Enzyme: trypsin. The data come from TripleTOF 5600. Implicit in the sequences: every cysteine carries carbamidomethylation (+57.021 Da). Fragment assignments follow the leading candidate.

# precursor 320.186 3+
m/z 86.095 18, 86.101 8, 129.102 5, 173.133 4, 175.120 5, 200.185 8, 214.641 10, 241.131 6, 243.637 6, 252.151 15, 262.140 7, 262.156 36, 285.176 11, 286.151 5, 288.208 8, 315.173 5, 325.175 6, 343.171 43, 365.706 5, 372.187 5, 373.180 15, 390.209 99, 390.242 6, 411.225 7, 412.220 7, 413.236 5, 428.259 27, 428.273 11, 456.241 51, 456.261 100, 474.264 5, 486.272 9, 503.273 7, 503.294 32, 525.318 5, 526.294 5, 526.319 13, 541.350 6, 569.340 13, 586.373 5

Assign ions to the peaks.
456.261,b4
390.209,y3
343.171,b3
262.156,y2
503.294,y4
428.259,a4
86.095,imm. L/I
373.180,y3-NH3
252.151,y4(2+)
569.340,b5
285.176,b5(2+)
486.272,y4-NH3
541.350,a5
243.637,y4-NH3(2+)
315.173,a3
175.120,y1
286.151,b2

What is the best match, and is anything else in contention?
REGILQSR
Chance of being right: 99%

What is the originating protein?
Alpha-parvin (PARVA, Q9NVD7), residues 221 to 228.